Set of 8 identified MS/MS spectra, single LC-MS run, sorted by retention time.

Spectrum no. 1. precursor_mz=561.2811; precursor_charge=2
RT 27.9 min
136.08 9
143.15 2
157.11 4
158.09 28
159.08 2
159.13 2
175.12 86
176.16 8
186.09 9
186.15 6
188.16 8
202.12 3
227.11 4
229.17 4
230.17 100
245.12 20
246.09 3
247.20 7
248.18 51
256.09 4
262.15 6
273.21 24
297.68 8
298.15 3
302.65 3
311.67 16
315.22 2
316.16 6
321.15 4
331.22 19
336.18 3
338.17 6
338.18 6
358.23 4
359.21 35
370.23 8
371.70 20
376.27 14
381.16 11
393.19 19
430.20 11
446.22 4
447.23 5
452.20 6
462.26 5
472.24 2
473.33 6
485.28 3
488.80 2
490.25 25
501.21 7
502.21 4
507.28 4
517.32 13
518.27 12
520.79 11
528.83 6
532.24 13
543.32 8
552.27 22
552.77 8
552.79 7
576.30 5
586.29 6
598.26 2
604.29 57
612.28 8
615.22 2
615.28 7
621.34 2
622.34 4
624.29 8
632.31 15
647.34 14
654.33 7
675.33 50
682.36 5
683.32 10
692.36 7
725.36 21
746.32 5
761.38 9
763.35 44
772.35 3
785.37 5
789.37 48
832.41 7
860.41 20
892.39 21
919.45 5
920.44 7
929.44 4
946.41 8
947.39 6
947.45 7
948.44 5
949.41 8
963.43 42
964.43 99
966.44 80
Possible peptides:
* [TMT6plex]-EMNANASR	0.99
PTMs: a TMT 6/10/11-plex tag on the N-terminus
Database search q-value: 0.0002
Interpreted peaks: y1 (175.12), y2 (262.15), y4 (447.23), y5 (518.27), y6 (632.31), y7 (763.35), b1 (359.21), b2 (490.25), b3 (604.29), b4 (675.33), b5 (789.37), b6 (860.41), y1-H2O (157.11), y1-NH3 (158.09), y2-NH3 (245.12), y3-NH3 (316.16), y4-NH3 (430.20), y6-NH3 (615.28), y7-NH3 (746.32), b2-H2O (472.24), b3-H2O (586.29), b5-NH3 (772.35), b7-H2O (929.44), a1 (331.22), a2 (462.26), a3 (576.30), a4 (647.34), a5 (761.38), a6 (832.41), prec-H2O^2+ (552.27), prec-NH3^2+ (552.77), cleaved tag (230.17)

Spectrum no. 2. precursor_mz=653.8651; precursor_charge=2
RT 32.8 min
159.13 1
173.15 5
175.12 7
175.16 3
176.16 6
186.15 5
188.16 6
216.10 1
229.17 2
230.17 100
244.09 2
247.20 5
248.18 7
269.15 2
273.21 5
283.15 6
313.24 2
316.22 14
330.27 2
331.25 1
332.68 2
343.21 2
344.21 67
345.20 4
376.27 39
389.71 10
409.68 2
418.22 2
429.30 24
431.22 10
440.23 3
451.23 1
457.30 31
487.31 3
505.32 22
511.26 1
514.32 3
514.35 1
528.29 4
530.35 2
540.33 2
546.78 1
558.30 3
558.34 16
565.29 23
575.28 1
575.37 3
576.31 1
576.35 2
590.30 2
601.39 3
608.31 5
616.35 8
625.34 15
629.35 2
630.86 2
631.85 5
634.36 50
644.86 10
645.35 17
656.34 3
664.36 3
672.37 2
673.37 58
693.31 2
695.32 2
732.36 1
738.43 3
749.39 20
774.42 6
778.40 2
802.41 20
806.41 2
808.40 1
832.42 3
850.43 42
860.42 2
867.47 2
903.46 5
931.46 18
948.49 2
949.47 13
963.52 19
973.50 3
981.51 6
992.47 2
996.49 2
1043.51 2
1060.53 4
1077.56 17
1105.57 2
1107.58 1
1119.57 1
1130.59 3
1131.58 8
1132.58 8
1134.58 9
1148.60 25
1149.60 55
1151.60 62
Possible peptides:
* [TMT6plex]-NITDEEK[TMT6plex]	0.99
PTMs: a TMT 6/10/11-plex tag on the N-terminus and a TMT 6/10/11-plex tag on K7
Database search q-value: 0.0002
Interpreted peaks: y1 (376.27), y2 (505.32), y3 (634.36), y4 (749.39), y5 (850.43), y6 (963.52), b1 (344.21), b2 (457.30), b3 (558.34), b4 (673.37), b5 (802.41), b6 (931.46), y2-H2O (487.31), y3-H2O (616.35), y4-NH3 (732.36), y5-H2O (832.42), b3-H2O (540.33), b4-NH3 (656.34), a1 (316.22), a2 (429.30), a3 (530.35), a5 (774.42), a6 (903.46), prec-H2O^2+ (644.86), prec-NH3^2+ (645.35), cleaved tag (230.17)

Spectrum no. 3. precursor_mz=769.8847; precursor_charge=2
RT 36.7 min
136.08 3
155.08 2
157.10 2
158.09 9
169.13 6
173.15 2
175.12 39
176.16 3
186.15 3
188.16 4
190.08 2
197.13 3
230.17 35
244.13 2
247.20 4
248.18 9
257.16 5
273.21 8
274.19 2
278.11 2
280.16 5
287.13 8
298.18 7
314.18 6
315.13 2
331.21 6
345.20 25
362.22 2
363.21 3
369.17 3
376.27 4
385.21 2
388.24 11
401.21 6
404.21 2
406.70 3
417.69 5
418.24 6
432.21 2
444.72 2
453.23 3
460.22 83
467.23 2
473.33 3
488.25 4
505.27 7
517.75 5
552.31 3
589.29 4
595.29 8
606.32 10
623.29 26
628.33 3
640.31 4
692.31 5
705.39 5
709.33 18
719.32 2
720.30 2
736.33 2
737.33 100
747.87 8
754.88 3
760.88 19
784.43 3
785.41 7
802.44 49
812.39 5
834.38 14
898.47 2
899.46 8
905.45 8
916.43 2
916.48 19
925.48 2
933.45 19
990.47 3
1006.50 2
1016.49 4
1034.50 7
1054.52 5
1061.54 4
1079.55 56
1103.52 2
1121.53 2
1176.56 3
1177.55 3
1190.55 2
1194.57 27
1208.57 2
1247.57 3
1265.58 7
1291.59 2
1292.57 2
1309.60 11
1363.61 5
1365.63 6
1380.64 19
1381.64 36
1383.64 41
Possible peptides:
* [TMT6plex]-DDYNPVTSSGVR	0.99
PTMs: a TMT 6/10/11-plex tag on the N-terminus
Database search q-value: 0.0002
Interpreted peaks: y1 (175.12), y2 (274.19), y3 (331.21), y4 (418.24), y5 (505.27), y6 (606.32), y7 (705.39), y8 (802.44), y9 (916.48), y10 (1079.55), y11 (1194.57), b1 (345.20), b2 (460.22), b3 (623.29), b4 (737.33), b5 (834.38), b6 (933.45), b7 (1034.50), b8 (1121.53), b9 (1208.57), b10 (1265.58), y1-NH3 (158.09), y2-NH3 (257.16), y3-NH3 (314.18), y4-NH3 (401.21), y5-NH3 (488.25), y6-NH3 (589.29), y8-H2O (784.43), y8-NH3 (785.41), y9-H2O (898.47), y9-NH3 (899.46), y10-H2O (1061.54), y11-H2O (1176.56), y11-NH3 (1177.55), b4-H2O (719.32), b4-NH3 (720.30), b6-NH3 (916.43), b7-H2O (1016.49), b8-H2O (1103.52), b9-H2O (1190.55), b10-H2O (1247.57), a3 (595.29), a4 (709.33), a6 (905.45), a7 (1006.50), prec-H2O^2+ (760.88), GV internal (157.10), PV-CO internal (169.13), PV internal (197.13), SGV internal (244.13), YN internal (278.11), PVT-H2O internal (280.16), PVT internal (298.18), PVTS internal (385.21), Imm-Y (136.08), cleaved tag (230.17)

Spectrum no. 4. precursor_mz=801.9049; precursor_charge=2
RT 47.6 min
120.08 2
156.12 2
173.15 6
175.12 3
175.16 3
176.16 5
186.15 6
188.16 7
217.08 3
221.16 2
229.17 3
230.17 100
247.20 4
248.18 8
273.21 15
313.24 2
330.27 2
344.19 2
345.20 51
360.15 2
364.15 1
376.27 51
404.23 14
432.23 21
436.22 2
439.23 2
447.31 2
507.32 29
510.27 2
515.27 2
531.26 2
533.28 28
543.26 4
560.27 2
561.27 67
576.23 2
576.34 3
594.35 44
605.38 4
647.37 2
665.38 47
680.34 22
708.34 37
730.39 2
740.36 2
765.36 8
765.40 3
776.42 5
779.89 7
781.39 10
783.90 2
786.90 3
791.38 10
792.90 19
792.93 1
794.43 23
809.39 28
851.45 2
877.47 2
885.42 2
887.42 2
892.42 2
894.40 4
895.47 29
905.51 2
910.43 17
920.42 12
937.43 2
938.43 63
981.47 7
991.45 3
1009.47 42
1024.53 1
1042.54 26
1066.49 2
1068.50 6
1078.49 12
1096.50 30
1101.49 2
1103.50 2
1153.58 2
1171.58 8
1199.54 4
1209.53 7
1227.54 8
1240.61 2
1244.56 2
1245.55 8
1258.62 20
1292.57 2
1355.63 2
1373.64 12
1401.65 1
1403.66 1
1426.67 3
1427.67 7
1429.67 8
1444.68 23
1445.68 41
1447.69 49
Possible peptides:
* [TMT6plex]-DSEFTEASMK[TMT6plex]	0.99
PTMs: a TMT 6/10/11-plex tag on the N-terminus and a TMT 6/10/11-plex tag on K10
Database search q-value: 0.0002
Interpreted peaks: y1 (376.27), y2 (507.32), y3 (594.35), y4 (665.38), y5 (794.43), y6 (895.47), y7 (1042.54), y8 (1171.58), y9 (1258.62), b1 (345.20), b2 (432.23), b3 (561.27), b4 (708.34), b5 (809.39), b6 (938.43), b7 (1009.47), b8 (1096.50), b9 (1227.54), y3-H2O (576.34), y4-H2O (647.37), y5-H2O (776.42), y6-H2O (877.47), y6-H2O^2+ (439.23), y7-H2O (1024.53), y8-H2O (1153.58), y9-H2O (1240.61), b3-H2O (543.26), b5-H2O (791.38), b6-H2O (920.42), b7-H2O (991.45), b8-H2O (1078.49), b9-H2O (1209.53), a2 (404.23), a3 (533.28), a4 (680.34), a5 (781.39), a6 (910.43), a7 (981.47), a8 (1068.50), a9 (1199.54), prec-H2O^2+ (792.90), SE internal (217.08), SEF internal (364.15), Imm-F (120.08), cleaved tag (230.17)

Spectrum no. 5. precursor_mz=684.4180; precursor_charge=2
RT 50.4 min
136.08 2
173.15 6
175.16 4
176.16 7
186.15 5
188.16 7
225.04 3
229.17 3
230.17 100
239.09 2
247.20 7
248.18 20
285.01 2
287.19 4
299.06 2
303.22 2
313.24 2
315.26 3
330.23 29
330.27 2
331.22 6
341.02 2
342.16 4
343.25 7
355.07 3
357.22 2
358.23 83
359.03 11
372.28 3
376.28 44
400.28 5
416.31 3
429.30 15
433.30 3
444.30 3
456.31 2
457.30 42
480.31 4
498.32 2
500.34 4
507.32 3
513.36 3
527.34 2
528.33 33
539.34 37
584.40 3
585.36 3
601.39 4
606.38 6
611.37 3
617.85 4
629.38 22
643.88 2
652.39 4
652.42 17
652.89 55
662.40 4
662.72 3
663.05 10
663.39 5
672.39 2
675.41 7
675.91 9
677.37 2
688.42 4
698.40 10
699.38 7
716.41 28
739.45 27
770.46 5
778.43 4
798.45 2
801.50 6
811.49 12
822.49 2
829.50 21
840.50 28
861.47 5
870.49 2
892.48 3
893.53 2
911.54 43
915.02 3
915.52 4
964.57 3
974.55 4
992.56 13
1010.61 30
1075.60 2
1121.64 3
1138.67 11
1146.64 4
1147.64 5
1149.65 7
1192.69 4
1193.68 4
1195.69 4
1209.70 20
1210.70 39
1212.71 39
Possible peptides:
* [TMT6plex]-QVATSLYK[TMT6plex]	0.99
PTMs: a TMT 6/10/11-plex tag on the N-terminus and a TMT 6/10/11-plex tag on K8
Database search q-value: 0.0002
Interpreted peaks: y1 (376.28), y2 (539.34), y3 (652.42), y4 (739.45), y5 (840.50), y6 (911.54), y7 (1010.61), b1 (358.23), b2 (457.30), b3 (528.33), b4 (629.38), b5 (716.41), b6 (829.50), b7 (992.56), y5-H2O (822.49), y6-H2O (893.53), b4-H2O (611.37), b5-H2O (698.40), b5-NH3 (699.38), b6-H2O (811.49), b7-H2O (974.55), a1 (330.23), a2 (429.30), a3 (500.34), a4 (601.39), a5 (688.42), a6 (801.50), a7 (964.57), prec-H2O^2+ (675.41), prec-NH3^2+ (675.91), Imm-Y (136.08), cleaved tag (230.17)

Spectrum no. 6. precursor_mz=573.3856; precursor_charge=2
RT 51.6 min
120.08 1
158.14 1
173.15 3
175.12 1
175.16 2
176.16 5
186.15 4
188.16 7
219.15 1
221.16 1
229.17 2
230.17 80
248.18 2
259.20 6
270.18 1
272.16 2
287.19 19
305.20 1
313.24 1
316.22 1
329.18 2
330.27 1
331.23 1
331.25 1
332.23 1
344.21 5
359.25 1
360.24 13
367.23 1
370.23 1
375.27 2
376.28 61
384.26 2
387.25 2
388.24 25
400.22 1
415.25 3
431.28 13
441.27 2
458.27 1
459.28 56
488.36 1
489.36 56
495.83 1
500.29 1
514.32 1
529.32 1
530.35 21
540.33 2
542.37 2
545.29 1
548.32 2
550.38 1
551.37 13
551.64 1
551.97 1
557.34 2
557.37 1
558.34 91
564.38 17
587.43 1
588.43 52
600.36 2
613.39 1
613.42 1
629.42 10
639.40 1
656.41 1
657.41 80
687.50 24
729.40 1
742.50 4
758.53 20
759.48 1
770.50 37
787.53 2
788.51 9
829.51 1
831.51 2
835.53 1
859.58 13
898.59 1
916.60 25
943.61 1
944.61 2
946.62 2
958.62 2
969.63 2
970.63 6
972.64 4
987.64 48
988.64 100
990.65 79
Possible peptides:
* [TMT6plex]-GTAVVLK[TMT6plex]	0.99
PTMs: a TMT 6/10/11-plex tag on the N-terminus and a TMT 6/10/11-plex tag on K7
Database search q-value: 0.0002
Interpreted peaks: y1 (376.28), y2 (489.36), y3 (588.43), y4 (687.50), y5 (758.53), y6 (859.58), b1 (287.19), b2 (388.24), b3 (459.28), b4 (558.34), b5 (657.41), b6 (770.50), y1-NH3 (359.25), b2-H2O (370.23), b3-H2O (441.27), b4-H2O (540.33), b5-H2O (639.40), a1 (259.20), a2 (360.24), a3 (431.28), a4 (530.35), a5 (629.42), a6 (742.50), prec-H2O^2+ (564.38), AVV internal (270.18), TAV internal (272.16), cleaved tag (230.17)

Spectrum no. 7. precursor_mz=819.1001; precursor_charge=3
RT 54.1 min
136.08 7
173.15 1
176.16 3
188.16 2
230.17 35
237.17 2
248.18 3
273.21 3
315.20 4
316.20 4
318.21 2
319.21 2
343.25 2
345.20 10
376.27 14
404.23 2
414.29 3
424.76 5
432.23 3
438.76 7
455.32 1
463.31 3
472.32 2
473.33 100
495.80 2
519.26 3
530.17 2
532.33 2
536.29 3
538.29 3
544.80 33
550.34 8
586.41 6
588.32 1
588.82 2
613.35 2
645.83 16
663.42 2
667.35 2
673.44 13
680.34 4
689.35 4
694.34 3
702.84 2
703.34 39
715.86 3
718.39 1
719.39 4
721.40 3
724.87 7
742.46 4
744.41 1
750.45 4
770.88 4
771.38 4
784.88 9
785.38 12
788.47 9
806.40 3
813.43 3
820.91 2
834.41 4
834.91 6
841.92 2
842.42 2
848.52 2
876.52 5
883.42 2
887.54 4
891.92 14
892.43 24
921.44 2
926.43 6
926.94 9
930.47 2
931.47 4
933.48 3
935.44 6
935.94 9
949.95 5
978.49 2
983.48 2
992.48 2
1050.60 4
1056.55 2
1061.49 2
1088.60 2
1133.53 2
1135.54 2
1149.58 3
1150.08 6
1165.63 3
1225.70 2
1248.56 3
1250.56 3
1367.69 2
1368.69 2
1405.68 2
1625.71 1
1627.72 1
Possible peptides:
* [TMT6plex]-DSSK[TMT6plex]PDSDDYVDSIPK[TMT6plex]	0.99
PTMs: a TMT 6/10/11-plex tag on the N-terminus, a TMT 6/10/11-plex tag on K4 and a TMT 6/10/11-plex tag on K16
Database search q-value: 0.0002
Interpreted peaks: y1 (376.27), y2 (473.33), y2^2+ (237.17), y3 (586.41), y4 (673.44), y5 (788.47), y6 (887.54), y7 (1050.60), y8 (1165.63), y10 (1367.69), b1 (345.20), b2 (432.23), b3 (519.26), b4 (876.52), b4^2+ (438.76), b6 (1088.60), b6^2+ (544.80), b7^2+ (588.32), b8^2+ (645.83), b9 (1405.68), b9^2+ (703.34), b10^2+ (784.88), b11^2+ (834.41), b12^2+ (891.92), b13^2+ (935.44), y2-H2O (455.32), b6-NH3^2+ (536.29), b9-H2O^2+ (694.34), b13-H2O^2+ (926.43), b14-NH3^2+ (983.48), a2 (404.23), a4 (848.52), prec-NH3^3+ (813.43), PDSDD internal (530.17), SSK[TMT6plex] internal (532.33), Imm-Y (136.08), cleaved tag (230.17), b7^2+ isotope (588.82), b10^2+ isotope (785.38), b11^2+ isotope (834.91), b12^2+ isotope (892.43), b13-H2O^2+ isotope (926.94), b13^2+ isotope (935.94), y10 isotope (1368.69)

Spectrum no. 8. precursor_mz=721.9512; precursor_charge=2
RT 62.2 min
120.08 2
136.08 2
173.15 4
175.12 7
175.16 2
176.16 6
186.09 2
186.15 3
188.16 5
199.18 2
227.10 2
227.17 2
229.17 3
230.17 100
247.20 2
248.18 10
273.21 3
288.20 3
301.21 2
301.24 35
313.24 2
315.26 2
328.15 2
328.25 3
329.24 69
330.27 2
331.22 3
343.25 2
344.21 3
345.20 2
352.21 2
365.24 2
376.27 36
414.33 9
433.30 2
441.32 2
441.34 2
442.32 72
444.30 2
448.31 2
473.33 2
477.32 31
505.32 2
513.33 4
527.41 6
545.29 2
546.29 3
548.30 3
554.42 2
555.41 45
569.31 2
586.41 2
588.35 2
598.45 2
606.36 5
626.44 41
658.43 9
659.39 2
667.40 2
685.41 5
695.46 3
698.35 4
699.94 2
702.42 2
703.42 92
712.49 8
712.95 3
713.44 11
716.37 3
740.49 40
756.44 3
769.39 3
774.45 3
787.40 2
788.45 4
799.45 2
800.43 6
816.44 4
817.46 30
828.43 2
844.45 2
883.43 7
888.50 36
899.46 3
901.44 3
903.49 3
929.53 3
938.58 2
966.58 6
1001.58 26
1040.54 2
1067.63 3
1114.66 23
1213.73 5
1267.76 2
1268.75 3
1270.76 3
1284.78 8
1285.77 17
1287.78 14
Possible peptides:
* [TMT6plex]-VIIANPETK[TMT6plex]	0.99
PTMs: a TMT 6/10/11-plex tag on the N-terminus and a TMT 6/10/11-plex tag on K9
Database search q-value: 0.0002
Interpreted peaks: y1 (376.27), y2 (477.32), y3 (606.36), y4 (703.42), y4^2+ (352.21), y5 (817.46), y6 (888.50), y7 (1001.58), y8 (1114.66), b1 (329.24), b2 (442.32), b3 (555.41), b4 (626.44), b5 (740.49), b7 (966.58), b8 (1067.63), y3-H2O (588.35), y4-H2O (685.41), y5-H2O (799.45), y5-NH3 (800.43), a1 (301.24), a2 (414.33), a3 (527.41), a4 (598.45), a5 (712.49), a7 (938.58), prec-H2O^2+ (712.95), prec-NH3^2+ (713.44), AN internal (186.09), II-CO internal (199.18), PE internal (227.10), II internal (227.17), PET internal (328.15), cleaved tag (230.17)

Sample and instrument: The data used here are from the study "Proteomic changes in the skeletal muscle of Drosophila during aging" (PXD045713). The sample under study is from Drosophila melanogaster. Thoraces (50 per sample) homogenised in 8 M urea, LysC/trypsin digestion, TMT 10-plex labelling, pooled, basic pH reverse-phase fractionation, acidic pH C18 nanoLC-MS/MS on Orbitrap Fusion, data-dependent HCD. The sample: run type: fraction series; strain: w1118; material: thorax (skeletal muscle), male; mixed conditions: age 1 week and 8 weeks; fraction: 1. Digest: trypsin. The peptide ions were fragmented by HCD; the mass spectrometer was Orbitrap Fusion.